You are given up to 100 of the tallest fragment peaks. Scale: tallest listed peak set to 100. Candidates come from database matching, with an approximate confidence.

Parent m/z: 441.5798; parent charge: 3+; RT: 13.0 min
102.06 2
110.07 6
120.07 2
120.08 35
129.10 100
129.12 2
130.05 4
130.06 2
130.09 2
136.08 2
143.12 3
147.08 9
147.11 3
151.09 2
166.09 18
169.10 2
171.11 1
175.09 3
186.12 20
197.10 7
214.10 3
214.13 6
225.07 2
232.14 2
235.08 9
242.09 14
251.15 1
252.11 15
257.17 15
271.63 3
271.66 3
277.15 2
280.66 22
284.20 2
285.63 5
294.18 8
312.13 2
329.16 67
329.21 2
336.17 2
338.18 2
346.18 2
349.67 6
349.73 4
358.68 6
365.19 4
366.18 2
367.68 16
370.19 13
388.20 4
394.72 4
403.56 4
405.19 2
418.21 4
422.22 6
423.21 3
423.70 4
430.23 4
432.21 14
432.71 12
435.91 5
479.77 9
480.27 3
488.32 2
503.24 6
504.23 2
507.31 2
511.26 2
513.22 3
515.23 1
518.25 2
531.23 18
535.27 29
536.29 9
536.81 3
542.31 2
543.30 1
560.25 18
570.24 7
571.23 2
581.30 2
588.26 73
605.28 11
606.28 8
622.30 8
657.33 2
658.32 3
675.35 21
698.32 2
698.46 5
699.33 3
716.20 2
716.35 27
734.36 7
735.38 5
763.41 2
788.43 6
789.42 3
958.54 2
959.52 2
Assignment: NHLGLIDERAGK, firm, 99%
Modifications: none | Molecular formula: C56H95N19O18 | Matched intensity: 30% | Backbone bonds with an ion: 8 of 11 | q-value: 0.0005 | Precursor neutral mass: 1321.718 Da | Order taken from the database: E8-G11
Assignments:
* 102.06 = immonium E
* 110.07 = immonium H
* 129.10 = y1-H2O
* 130.09 = y1-NH3
* 147.11 = y1
* 186.12 = y2-H2O
* 235.08 = b2-NH3
* 252.11 = b2
* 271.66 = y5-H2O^2+
* 280.66 = y5^2+
* 338.18 = y6^2+
* 365.19 = b3
* 394.72 = y7^2+
* 403.56 = y11^3+
* 405.19 = b4-NH3
* 422.22 = b4
* 435.91 = precursor-NH3^3+
* 479.77 = y9^2+
* 542.31 = y5-H2O
* 657.33 = y6-H2O
* 658.32 = y6-NH3
* 675.35 = y6
* 763.41 = b7
* 788.43 = y7
* 958.54 = y9

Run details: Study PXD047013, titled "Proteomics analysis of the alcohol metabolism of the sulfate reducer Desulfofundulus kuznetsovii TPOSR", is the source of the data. Source species: Desulfofundulus sp. TPOSR. The sample: strain: TPOSR (DSM 110707); genome: GCF_011393055.1; material: cells; time: mid-exponential phase. The peptides come from proteins digested with trypsin. Instrument used: Orbitrap Exploris 480. Fragmentation used: HCD.